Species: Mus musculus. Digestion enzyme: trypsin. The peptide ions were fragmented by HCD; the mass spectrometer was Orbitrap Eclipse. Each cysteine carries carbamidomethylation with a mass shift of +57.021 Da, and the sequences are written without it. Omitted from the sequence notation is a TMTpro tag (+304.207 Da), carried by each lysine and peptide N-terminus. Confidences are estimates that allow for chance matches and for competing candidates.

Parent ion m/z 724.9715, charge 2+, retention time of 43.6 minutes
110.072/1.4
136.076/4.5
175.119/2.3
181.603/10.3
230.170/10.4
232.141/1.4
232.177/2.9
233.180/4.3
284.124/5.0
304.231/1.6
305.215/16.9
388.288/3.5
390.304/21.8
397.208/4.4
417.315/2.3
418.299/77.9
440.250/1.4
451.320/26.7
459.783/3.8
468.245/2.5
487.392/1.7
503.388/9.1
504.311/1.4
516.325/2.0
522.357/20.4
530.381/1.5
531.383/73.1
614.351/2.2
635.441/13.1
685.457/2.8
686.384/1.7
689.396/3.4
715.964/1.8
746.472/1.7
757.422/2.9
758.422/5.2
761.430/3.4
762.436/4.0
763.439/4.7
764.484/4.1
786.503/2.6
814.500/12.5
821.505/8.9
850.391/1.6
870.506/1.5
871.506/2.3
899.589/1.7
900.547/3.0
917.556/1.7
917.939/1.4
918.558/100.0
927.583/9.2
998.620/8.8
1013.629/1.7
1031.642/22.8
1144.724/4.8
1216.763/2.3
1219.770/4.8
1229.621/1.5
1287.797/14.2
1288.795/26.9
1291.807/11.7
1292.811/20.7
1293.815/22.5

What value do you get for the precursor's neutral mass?
1447.928 Da, where the mass equals 2 times (m/z − 1.00728).

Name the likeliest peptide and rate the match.
LLPGELAK (0.99)

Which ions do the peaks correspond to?
- 451.320: y1 +K
- 522.357: y2 +A
- 635.441: y3 +L
- 764.484: y4 +E
- 821.505: y5 +G
- 918.558: y6 +P
- 459.783: y6++
- 1031.642: y7 +L
- 516.325: y7++
- 418.299: b1 +L
- 531.383: b2 +L
- 685.457: b4 +PG
- 814.500: b5 +E
- 927.583: b6 +L
- 998.620: b7 +A
- 746.472: y4-H2O
- 900.547: y6-H2O
- 1013.629: y7-H2O
- 390.304: a1
- 503.388: a2
- 786.503: a5
- 899.589: a6
- 715.964: precursor-H2O++
- 284.124: int PGE
- 397.208: int LPGE
- 468.245: int PGELA
- 305.215: cleaved tag

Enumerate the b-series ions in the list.
b1, b2, b4, b5, b6 and b7.

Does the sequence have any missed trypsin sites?
No site was missed.